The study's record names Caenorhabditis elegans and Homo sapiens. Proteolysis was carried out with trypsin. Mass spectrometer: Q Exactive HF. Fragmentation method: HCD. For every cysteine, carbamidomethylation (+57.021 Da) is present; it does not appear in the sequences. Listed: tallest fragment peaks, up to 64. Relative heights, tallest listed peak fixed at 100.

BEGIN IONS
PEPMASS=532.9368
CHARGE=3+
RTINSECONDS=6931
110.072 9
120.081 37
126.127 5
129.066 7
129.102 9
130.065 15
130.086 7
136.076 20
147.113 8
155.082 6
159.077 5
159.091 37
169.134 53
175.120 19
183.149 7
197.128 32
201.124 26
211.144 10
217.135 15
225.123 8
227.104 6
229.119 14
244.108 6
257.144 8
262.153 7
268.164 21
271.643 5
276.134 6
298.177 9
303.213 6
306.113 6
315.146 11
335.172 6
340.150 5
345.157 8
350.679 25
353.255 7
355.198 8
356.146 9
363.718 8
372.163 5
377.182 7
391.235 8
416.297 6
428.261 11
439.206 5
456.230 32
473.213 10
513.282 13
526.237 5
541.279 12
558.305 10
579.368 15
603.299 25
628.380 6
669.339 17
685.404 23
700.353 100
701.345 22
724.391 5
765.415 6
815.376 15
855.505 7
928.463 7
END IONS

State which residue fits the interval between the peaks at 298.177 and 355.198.
The interval measures 57.021 and matches glycine (G), residue mass 57.021.

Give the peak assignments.
y(1) +R at 175.120, y(2) +S at 262.153, y(4) +GH at 456.230, y(5) +F at 603.299, y(6) +P at 700.353, y(6)++ at 350.679, y(7) +D at 815.376, y(8) +I at 928.463, b(2) +PV at 197.128, b(3) +T at 298.177, b(4) +G at 355.198, b(5) +W at 541.279, b(6) +Q at 669.339, y(4)-NH3 at 439.206, a(2) at 169.134, a(5) at 513.282, internal TG at 159.077, internal VT at 201.124, internal ID at 229.119, internal GW at 244.108, internal WQ at 315.146, internal TGW at 345.157, internal TGWQ at 473.213, internal PFGHS at 526.237, Imm-H at 110.072, Imm-F at 120.081, Imm-W at 159.091

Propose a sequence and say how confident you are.
PVTGWQIDPFGHSR, 99%

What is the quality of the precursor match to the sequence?
Error +2.6 ppm vs. calculated m/z 532.9354.